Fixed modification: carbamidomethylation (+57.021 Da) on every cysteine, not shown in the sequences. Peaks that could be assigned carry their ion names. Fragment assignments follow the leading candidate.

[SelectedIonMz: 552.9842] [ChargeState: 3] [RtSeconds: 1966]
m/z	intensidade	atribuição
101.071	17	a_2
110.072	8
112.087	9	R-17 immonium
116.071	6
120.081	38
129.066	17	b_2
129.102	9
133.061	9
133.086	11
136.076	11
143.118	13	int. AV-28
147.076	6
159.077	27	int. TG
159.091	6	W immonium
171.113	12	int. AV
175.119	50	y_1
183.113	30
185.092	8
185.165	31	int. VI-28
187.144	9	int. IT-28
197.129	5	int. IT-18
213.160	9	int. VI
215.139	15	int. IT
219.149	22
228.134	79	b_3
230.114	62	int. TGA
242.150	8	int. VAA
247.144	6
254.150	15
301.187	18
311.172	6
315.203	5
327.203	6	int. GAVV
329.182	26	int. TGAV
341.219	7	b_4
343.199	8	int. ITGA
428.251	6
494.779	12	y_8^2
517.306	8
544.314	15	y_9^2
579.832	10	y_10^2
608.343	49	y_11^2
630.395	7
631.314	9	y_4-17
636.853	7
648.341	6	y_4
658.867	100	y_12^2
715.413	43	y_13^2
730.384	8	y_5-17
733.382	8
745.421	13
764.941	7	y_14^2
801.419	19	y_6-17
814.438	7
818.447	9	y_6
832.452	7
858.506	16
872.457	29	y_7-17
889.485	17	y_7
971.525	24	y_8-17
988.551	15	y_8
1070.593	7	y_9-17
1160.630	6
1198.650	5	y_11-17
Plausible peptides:
1. GAVITGAVVAAVMWRR	0.99
Monoisotopic mass: 1655.9294 Da; Backbone bonds with an ion: 11 of 15; From protein: HLA class I histocompatibility antigen, A alpha chain (HLA-A, P04439); Location: 319-334; Species: Homo sapiens; Order not fixed by the main ion series: G1-A2, A11-V12, M13-R15

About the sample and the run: The sample derives from Homo sapiens. Fragmentation was carried out by HCD.